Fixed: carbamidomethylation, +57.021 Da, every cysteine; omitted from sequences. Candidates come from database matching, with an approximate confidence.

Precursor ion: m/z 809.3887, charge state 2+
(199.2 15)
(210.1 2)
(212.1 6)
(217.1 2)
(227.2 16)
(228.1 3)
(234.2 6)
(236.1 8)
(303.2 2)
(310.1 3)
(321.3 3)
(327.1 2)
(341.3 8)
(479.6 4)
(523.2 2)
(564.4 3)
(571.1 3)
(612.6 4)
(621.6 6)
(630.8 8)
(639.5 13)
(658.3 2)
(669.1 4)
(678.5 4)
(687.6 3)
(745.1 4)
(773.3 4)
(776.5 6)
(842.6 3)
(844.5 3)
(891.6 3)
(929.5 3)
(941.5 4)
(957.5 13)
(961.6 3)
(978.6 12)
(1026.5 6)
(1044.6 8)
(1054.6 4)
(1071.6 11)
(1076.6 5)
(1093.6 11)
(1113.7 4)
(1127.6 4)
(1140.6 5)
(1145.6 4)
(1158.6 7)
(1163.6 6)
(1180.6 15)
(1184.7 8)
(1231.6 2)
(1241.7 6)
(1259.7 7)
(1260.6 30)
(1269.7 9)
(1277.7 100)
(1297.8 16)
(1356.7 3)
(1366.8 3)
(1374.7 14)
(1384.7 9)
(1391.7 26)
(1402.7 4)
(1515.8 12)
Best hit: LLNPSDSDRDALSTN (confidence 0.99)
Calculated mass: 1616.7642 Da | Precursor error: -0.8 ppm | Matched intensity: 69% | Bond coverage: 11 of 14 | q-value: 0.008 | Specificity: one end was not made by the enzyme
Peaks accounted for: {"y12": 1277.7, "y12-NH3": 1260.6, "y13": 1391.7, "b2": 227.2, "b12": 1297.8, "a2": 199.2, "y11": 1180.6, "y13-NH3": 1374.7, "y12(2+)": 639.5, "y9": 978.6, "y10": 1093.6, "b13": 1384.7, "a12": 1269.7, "b3": 341.3, "b11": 1184.7, "y12-H2O": 1259.7, "y2": 234.2, "y11-NH3": 1163.6, "y7": 776.5, "y10-NH3": 1076.6, "b10": 1113.7, "a6": 612.6, "a13": 1356.7, "y9-NH3": 961.6, "b13-H2O": 1366.8, "y3": 321.3, "y8": 891.6, "b8": 842.6, "y3-H2O": 303.2, "y2-NH3": 217.1}

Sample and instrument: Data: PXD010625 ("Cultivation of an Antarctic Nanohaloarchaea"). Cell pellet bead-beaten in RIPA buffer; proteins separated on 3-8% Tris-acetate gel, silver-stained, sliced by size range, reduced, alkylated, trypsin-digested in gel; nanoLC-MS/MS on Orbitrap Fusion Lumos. Proteins were proteolysed with trypsin. The measurements were made on Orbitrap Fusion Lumos. Expect fragment mass errors of up to 0.5 m/z.